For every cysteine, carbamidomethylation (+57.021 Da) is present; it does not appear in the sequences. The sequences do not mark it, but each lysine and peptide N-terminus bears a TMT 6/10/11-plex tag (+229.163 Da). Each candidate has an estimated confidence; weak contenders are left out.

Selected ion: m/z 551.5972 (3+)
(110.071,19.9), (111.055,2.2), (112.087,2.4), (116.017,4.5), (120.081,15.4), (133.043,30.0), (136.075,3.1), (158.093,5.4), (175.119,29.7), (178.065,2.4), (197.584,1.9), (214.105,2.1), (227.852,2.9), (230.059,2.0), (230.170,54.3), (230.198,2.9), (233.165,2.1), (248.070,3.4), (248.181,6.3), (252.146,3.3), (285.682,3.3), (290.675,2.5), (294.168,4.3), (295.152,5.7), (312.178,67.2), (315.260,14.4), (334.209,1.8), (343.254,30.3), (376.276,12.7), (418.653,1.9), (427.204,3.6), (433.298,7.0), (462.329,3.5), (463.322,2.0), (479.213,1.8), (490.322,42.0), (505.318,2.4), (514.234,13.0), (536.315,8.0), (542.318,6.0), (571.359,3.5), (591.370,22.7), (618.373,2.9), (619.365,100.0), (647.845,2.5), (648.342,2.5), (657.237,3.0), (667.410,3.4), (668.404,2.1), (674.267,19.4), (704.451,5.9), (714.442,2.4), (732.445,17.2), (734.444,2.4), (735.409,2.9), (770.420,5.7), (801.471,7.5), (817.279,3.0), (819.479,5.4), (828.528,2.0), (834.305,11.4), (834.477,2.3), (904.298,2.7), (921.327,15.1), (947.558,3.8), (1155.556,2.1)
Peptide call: IFEISCCSDHR
Probability: 0.99
Molecular formula: C66[13C]4H110N19[15N]O22S2 | Calculated monoisotopic mass: 1651.7650 Da | Precursor error: +2.9 ppm | Matched intensity: 82% | Cleavages seen: 10 of 10 | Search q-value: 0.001 | From protein: Sialate O-acetylesterase (SIAE, Q9HAT2) | Taxon: Homo sapiens | Neutral mass: 1651.770 Da
Peak labels:
imm H	110.07
imm R-NH3	112.09
imm F	120.08
imm C(cam)	133.04
y1-NH3	158.09
y1	175.12
y3++	214.11
internal-SC-H2O	230.06
cleaved tag	230.17
internal-SC	248.07
y2-H2O	294.17
y2-NH3	295.15
y2	312.18
a1	315.26
b1	343.25
y3	427.20
a2	462.33
b2	490.32
y4	514.23
a3	591.37
b3	619.37
y5-NH3	657.24
y5	674.27
a4	704.45
b4-H2O	714.44
b4	732.45
b5-H2O	801.47
b5	819.48
y6	834.31
y7-NH3	904.30
y7	921.33

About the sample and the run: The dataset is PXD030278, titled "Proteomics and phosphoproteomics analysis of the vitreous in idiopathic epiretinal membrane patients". The sample derives from Homo sapiens. Conditions of this sample: material: vitreous humor. Peptides were generated by digestion with trypsin. MS/MS on Orbitrap Exploris 480, fragmentation by HCD.